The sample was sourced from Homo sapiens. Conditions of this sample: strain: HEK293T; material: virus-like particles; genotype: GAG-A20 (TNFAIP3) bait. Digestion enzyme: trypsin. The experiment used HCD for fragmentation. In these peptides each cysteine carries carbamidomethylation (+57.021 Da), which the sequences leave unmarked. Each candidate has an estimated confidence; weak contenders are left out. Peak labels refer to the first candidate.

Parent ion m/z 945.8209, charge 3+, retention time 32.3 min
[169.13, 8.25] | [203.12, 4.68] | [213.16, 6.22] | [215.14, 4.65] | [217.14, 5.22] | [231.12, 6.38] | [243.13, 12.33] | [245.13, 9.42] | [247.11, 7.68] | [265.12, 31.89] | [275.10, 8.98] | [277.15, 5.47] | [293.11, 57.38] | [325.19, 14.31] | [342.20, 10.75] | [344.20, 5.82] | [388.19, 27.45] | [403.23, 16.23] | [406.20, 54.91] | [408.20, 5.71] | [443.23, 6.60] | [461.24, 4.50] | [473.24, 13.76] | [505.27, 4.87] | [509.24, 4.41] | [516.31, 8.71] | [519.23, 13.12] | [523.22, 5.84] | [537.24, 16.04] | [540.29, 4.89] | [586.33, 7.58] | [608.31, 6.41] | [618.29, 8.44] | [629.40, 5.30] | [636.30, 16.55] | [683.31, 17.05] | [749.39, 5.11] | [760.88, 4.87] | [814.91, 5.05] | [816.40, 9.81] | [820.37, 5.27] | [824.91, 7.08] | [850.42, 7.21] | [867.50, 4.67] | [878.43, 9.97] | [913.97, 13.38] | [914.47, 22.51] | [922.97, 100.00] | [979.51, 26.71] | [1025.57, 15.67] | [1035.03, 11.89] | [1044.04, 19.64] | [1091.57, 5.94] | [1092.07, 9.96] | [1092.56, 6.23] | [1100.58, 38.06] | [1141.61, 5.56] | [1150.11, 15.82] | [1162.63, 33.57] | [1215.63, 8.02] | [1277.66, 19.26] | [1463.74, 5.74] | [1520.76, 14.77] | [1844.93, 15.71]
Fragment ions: 403.23 y4; 516.31 y5 +I; 629.40 y6 +L; 867.50 y8 +TH; 1025.57 y10 +GT; 1162.63 y11 +H; 1277.66 y12 +D; 1463.74 y13 +W; 1520.76 y14 +G; 760.88 y14²⁺; 824.91 y15²⁺ +Q; 1844.93 y17 +PV; 922.97 y17²⁺; 979.51 y18²⁺ +I; 1044.04 y19²⁺ +E; 1100.58 y20²⁺ +I; 1150.11 y21²⁺ +V; 1215.63 y22²⁺ +M; 293.11 b2 +EY; 406.20 b3 +L; 537.24 b4 +M; 636.30 b5 +V; 749.39 b6 +I; 878.43 b7 +E; 816.40 y15-NH3²⁺; 913.97 y17-H2O²⁺; 914.47 y17-NH3²⁺; 1035.03 y19-H2O²⁺; 1091.57 y20-H2O²⁺; 1092.07 y20-NH3²⁺; 1141.61 y21-NH3²⁺; 275.10 b2-H2O; 388.19 b3-H2O; 519.23 b4-H2O; 265.12 a2; 509.24 a4; 608.31 a5; 203.12 int. MV-CO; 213.16 int. VI; 215.14 int. IE-CO; 217.14 int. LM-CO; 231.12 int. MV; 243.13 int. IE; 245.13 int. LM; 277.15 int. YL; 325.19 int. PVQ; 342.20 int. VIE; 344.20 int. LMV; 473.24 int. MVIE; 683.31 int. PVQGWD
Peptide matches:
  EYLMVIEIPVQGWDHGTTHLINAAK (99%)
Modifications: none; Formula: C129H199N33O37S; Theoretical neutral mass: 2834.4425 Da; Precursor mass error: -0.6 ppm; Intensity explained: 90%; Cleavages seen: 17 of 24; Species: Homo sapiens; Neutral mass: 2834.441 Da